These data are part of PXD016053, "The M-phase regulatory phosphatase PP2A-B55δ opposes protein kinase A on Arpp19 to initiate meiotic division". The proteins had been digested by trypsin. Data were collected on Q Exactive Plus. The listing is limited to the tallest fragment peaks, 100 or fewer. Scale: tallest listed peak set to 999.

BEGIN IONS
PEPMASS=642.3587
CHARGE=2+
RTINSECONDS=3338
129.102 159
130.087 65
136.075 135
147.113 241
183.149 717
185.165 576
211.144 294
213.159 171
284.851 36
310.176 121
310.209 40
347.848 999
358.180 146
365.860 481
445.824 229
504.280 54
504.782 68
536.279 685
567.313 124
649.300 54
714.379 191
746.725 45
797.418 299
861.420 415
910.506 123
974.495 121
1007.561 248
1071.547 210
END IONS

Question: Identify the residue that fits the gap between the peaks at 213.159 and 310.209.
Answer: The interval measures 97.050 and matches proline (P), residue mass 97.053.

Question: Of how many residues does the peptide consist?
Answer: Its length is 11 residues.

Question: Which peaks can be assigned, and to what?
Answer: [(129.102, "y1-H2O"), (130.087, "y1-NH3"), (136.075, "imm(Y)"), (147.113, "y1"), (183.149, "internal LP-CO"), (185.165, "a2"), (211.144, "internal LP"), (213.159, "b2"), (310.176, "y2"), (310.209, "b3"), (358.180, "internal PIM[Oxidation]"), (504.280, "y9-CH4SO++"), (504.782, "y9-CH4SO++ 13C"), (536.279, "y9++"), (567.313, "y5"), (649.300, "internal PIM[Oxidation]FGS"), (714.379, "y6"), (797.418, "y7-CH4SO"), (861.420, "y7"), (910.506, "y8-CH4SO"), (974.495, "y8"), (1071.547, "y9")]

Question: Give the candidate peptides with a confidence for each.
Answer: VLPIM[Oxidation]FGSLYK (confidence 0.99)

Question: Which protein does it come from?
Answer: Serine/threonine protein phosphatase 2A regulatory subunit (ppp2r5b.L, Q6DFL3), residues 380 to 390.

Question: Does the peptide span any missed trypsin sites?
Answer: None present.

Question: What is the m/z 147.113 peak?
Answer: You are looking at y1 at m/z 147.113, which corresponds to the last residue (K), charge 1+.